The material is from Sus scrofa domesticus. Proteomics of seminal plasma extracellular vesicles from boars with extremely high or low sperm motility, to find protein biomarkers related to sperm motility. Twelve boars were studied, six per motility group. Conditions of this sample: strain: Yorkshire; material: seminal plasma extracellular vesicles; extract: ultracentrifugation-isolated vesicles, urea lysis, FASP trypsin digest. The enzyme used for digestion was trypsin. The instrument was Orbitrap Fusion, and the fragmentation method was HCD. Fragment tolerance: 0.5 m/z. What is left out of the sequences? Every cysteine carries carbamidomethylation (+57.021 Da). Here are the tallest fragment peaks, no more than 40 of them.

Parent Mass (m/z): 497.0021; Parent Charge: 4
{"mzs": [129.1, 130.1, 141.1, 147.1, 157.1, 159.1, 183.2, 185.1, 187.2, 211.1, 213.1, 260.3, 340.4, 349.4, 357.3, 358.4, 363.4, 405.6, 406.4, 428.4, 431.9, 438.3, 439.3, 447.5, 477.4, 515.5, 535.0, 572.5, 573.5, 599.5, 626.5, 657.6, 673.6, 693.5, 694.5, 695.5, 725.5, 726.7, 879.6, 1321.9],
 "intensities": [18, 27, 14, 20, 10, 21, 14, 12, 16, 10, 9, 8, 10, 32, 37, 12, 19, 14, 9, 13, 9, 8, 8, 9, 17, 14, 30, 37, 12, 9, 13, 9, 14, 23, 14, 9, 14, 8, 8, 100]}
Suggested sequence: RKPDEVLDDEDTGSAPLK
Estimated probability: 99%
Modified residues: none; Mass error: +2.2 ppm; Matched intensity: 40%; Backbone bonds with an ion: 11 of 17; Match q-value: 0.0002
Annotation: 260.3: y2; 340.4: y3-NH3; 357.3: y3; 358.4: y3+i; 363.4: b6²⁺; 428.4: y4; 438.3: b11³⁺; 477.4: b8²⁺; 515.5: y5; 535.0: b9²⁺; 572.5: y6; 573.5: y6+i; 599.5: b10²⁺; 626.5: b5; 673.6: y7; 725.5: b6; 726.7: b6+i